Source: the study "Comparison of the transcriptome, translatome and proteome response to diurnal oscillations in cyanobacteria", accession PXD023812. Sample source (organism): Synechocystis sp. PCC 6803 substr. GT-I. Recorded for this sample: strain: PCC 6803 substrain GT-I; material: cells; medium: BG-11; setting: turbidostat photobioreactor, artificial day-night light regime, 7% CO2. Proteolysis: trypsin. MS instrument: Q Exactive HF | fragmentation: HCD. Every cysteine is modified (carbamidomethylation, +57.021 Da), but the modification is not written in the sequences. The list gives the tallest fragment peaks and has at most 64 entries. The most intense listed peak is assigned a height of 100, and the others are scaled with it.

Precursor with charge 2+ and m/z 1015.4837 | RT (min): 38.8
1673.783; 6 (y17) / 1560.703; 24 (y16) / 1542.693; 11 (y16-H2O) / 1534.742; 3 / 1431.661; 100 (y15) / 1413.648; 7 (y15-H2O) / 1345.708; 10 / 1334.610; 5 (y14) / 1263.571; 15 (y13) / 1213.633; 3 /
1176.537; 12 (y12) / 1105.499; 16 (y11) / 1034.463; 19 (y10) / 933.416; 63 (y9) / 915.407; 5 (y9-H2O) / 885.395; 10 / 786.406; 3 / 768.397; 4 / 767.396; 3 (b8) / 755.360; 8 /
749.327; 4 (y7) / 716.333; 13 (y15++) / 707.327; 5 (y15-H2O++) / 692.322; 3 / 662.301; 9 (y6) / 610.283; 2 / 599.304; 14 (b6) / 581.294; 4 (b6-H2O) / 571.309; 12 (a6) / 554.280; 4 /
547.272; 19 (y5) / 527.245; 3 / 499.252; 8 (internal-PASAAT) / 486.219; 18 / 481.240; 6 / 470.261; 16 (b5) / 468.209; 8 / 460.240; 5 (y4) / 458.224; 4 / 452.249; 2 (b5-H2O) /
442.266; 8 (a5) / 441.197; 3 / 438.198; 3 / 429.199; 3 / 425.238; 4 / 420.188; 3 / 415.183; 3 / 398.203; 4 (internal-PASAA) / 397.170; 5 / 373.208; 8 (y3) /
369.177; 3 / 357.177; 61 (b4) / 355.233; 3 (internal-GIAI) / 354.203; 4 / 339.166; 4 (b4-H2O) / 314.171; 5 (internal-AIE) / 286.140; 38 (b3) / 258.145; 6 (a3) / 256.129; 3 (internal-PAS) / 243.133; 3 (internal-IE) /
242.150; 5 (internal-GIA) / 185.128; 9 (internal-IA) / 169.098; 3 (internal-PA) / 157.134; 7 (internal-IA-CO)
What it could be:
#1 DGIAIEPASAATPSSN[Deamidated]SSPEK [secure, 99%]
Modifications: deamidation on N16
Elemental formula: C84H136N22O36
Monoisotopic mass: 2028.9488 Da
Precursor error: +2.0 ppm
Matched intensity: 83%
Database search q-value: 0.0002
Species: Synechocystis sp.
Precursor neutral mass: 2028.953 Da
Order not shown by the fragments: D1-I3, P13-S14, P19-K21